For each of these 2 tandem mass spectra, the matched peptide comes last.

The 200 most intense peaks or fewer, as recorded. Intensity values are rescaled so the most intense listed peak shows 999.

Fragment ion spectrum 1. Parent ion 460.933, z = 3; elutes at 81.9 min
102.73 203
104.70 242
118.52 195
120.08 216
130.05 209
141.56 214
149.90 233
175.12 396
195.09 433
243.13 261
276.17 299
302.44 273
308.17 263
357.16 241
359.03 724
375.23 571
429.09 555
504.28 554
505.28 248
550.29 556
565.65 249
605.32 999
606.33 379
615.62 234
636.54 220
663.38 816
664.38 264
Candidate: GHILELLTEVTR, probability 99%
Calculated mass: 1379.7773 Da | Explained intensity: 60% | Precursor neutral mass: 1379.777 Da
Explained peaks: 175.12 is y1 | 276.17 is y2 | 375.23 is y3 | 504.28 is y4 | 605.32 is y5 | 195.09 is b2 | 308.17 is b3 | 550.29 is b5 | 663.38 is b6 | 243.13 is internal LE | 505.28 is y4 13C | 606.33 is y5 13C | 664.38 is b6 13C

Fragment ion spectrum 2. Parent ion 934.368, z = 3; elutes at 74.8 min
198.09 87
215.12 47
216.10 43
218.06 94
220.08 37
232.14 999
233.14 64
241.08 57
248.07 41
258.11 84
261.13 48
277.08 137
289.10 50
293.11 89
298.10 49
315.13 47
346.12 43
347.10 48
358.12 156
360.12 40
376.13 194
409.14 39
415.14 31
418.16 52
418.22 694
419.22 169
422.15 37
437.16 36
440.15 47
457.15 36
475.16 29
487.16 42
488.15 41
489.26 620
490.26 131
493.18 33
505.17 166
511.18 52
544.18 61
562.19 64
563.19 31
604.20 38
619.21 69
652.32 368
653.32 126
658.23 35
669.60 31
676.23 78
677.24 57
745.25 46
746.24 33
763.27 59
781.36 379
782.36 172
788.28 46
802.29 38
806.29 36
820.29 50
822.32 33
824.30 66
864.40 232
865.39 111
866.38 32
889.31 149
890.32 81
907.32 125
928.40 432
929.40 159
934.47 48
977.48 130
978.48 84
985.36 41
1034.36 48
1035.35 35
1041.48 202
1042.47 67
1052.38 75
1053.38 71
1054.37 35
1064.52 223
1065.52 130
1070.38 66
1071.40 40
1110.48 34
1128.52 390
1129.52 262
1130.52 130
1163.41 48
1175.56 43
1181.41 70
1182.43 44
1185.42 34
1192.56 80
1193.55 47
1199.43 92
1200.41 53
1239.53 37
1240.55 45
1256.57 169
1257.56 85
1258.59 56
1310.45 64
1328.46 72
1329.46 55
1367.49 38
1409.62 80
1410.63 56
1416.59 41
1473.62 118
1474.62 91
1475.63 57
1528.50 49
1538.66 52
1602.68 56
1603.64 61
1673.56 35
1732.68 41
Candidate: C(+57.02)SQEGGGSGSYEEGC(+57.02)QSLM(+15.99)EYAWGR, probability 99%
Calculated mass: 2800.0799 Da | Explained intensity: 85% | Precursor neutral mass: 2800.082 Da
Explained peaks: 232.14 is y2 | 418.22 is y3 | 489.26 is y4 | 652.32 is y5 | 781.36 is y6 | 928.40 is y7 | 1041.48 is y8 | 1128.52 is y9 | 1256.57 is y10 | 1416.59 is y11 | 1473.62 is y12 | 1602.68 is y13 | 248.07 is b2 | 376.13 is b3 | 505.17 is b4 | 562.19 is b5 | 619.21 is b6 | 676.23 is b7 | 763.27 is b8 | 820.29 is b9 | 907.32 is b10 | 1070.38 is b11 | 1199.43 is b12 | 1328.46 is b13 | 1673.56 is b16 | 215.12 is y2-NH3 | 864.40 is y7-CH4SO | 977.48 is y8-CH4SO | 1064.52 is y9-CH4SO | 1239.53 is y10-NH3 | 1409.62 is y12-CH4SO | 1538.66 is y13-CH4SO | 358.12 is b3-H2O | 487.16 is b4-H2O | 488.15 is b4-NH3 | 544.18 is b5-H2O | 658.23 is b7-H2O | 745.25 is b8-H2O | 746.24 is b8-NH3 | 802.29 is b9-H2O | 889.31 is b10-H2O | 1052.38 is b11-H2O | 1181.41 is b12-H2O | 1310.45 is b13-H2O | 1367.49 is b14-H2O | 1528.50 is b15-NH3 | 220.08 is a2 | 198.09 is internal SQ-H2O | 216.10 is internal SQ | 218.06 is internal GC(+57.02) | 258.11 is internal QE | 261.13 is internal LM(+15.99) | 277.08 is internal M(+15.99)E | 289.10 is internal C(+57.02)Q | 293.11 is internal YE | 315.13 is internal QEG | 346.12 is internal GC(+57.02)Q | 347.10 is internal EGC(+57.02) | 440.15 is internal M(+15.99)EY | 475.16 is internal EGC(+57.02)Q | 511.18 is internal M(+15.99)EYA | 233.14 is y2 13C | 419.22 is y3 13C | 490.26 is y4 13C | 563.19 is b5 13C | 653.32 is y5 13C | 782.36 is y6 13C | 890.32 is b10-H2O 13C | 929.40 is y7 13C | 978.48 is y8-CH4SO 13C | 1053.38 is b11-H2O 13C | 1065.52 is y9-CH4SO 13C | 1129.52 is y9 13C | 1130.52 is y9 13C2 | 1329.46 is b13 13C | 1410.63 is y12-CH4SO 13C | 1474.62 is y12 13C | 1475.63 is y12 13C2

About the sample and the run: Sample source (organism): Homo sapiens. Protease used: trypsin. Measured on Q Exactive HF.